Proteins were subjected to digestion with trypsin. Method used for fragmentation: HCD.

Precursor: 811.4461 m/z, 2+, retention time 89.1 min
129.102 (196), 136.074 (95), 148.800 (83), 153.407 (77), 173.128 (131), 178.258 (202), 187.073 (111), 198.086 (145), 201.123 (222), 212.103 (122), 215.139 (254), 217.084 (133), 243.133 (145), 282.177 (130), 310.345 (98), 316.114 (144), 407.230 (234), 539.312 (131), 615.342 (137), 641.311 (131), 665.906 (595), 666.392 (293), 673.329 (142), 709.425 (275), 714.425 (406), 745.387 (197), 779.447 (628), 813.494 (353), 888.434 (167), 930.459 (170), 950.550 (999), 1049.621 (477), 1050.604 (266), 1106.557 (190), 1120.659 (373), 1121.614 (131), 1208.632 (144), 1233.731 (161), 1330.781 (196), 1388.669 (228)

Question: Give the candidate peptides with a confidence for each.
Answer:
- GM(+15.99)SPLAVHVVNVLGGR - 99%

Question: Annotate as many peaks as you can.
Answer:
665.906: y_13^2
709.425: y_14^2
714.425: y_7
779.447: precursor-CH4SO^2
813.494: y_8
950.550: y_9
1049.621: y_10
1120.659: y_11
1233.731: y_12
1330.781: y_13

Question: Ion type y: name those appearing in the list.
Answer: y7, y8, y9, y10, y11, y12, y13 and y14.

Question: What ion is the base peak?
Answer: m/z 950.550 represents y_9, namely the last 9 residues (HVVNVLGGR), charge 1+.

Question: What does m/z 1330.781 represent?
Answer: The signal at m/z 1330.781 is annotated y_13: the last 13 residues (PLAVHVVNVLGGR), charge 1+.